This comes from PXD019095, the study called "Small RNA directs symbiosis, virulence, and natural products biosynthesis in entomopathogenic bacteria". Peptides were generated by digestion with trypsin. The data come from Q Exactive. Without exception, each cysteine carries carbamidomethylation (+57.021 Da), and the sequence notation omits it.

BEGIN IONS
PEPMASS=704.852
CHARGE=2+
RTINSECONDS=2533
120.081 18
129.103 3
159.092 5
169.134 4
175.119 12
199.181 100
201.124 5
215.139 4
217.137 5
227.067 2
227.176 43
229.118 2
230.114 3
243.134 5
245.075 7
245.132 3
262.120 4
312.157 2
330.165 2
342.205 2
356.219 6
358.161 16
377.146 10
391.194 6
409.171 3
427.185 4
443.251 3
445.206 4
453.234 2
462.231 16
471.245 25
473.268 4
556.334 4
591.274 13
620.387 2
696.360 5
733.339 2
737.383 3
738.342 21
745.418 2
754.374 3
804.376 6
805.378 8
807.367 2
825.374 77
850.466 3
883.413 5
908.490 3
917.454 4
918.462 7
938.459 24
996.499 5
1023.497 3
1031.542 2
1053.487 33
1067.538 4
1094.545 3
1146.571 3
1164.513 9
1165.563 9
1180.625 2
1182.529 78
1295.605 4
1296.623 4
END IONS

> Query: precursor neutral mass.
Applying (m/z − 1.00728) × 2 yields 1407.689 Da.

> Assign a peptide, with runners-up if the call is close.
LIEDISFEASER
How sure: 99%

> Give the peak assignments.
mz,ion
175.119,y1+ +R
391.194,y3+ +SE
462.231,y4+ +A
591.274,y5+ +E
738.342,y6+ +F
825.374,y7+ +S
938.459,y8+ +I
1053.487,y9+ +D
1182.529,y10+ +E
1295.605,y11+ +I
227.176,b2+ +LI
356.219,b3+ +E
471.245,b4+ +D
445.206,y4-NH3+
807.367,y7-H2O+
1164.513,y10-H2O+
453.234,b4-H2O+
199.181,a2+
443.251,a4+
201.124,int(IS)
215.139,int(IE-CO)
227.067,int(ED-H2O)
229.118,int(DI)
243.134,int(IE)
245.075,int(ED)
358.161,int(IED)
120.081,imm(F)
1296.623,y11+ isotope

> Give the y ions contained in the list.
y1, y3, y4, y5, y6, y7, y8, y9, y10 and y11.

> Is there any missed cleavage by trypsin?
No missed cleavages.